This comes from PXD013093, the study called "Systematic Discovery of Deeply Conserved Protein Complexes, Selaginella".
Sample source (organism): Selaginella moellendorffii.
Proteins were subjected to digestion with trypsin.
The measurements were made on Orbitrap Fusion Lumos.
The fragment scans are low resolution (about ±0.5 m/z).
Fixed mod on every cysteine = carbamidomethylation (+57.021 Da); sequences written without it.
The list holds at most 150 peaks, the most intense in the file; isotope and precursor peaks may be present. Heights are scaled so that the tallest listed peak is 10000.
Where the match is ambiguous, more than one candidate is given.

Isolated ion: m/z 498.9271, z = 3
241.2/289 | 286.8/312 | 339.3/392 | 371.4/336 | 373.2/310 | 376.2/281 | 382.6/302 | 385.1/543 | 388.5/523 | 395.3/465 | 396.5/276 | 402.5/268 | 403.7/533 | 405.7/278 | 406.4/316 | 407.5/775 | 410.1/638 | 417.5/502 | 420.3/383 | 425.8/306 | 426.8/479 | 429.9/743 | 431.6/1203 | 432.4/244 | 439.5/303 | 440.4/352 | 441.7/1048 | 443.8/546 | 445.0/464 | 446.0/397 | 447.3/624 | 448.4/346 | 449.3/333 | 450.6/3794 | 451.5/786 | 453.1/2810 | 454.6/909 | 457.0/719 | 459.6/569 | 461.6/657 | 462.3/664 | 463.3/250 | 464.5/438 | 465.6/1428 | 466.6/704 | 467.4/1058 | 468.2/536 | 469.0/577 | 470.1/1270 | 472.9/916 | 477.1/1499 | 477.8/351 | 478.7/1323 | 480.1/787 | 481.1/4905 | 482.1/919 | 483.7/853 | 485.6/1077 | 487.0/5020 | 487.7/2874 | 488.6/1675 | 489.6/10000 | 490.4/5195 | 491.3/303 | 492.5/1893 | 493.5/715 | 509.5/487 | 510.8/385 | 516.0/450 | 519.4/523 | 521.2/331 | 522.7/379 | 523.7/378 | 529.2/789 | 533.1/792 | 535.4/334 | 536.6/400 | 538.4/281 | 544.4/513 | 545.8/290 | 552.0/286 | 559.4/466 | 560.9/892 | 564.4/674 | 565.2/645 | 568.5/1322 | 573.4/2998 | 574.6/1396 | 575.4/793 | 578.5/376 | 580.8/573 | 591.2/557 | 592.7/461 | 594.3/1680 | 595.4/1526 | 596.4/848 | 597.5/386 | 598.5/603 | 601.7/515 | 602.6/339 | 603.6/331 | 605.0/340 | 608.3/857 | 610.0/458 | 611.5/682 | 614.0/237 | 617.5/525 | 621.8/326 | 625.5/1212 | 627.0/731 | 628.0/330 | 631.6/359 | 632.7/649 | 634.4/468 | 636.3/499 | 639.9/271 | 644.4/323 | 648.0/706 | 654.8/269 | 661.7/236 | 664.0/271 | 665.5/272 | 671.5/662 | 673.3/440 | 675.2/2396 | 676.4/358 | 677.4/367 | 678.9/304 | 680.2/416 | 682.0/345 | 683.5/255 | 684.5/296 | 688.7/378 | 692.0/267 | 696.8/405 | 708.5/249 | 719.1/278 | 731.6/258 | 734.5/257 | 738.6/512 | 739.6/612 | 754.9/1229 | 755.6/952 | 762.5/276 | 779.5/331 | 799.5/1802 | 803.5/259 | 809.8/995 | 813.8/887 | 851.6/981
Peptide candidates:
* NHPAVGTSSAAAAGGVK, fairly confident
Molecular formula: C62H103N21O22 | Error: +0.5 ppm | Bond coverage: 5 of 16
Explained peaks: 573.4: y7; 677.4: b7; 568.5: b13 2+; 625.5: b15 2+; 675.2: b16 2+; 574.6: y7 13C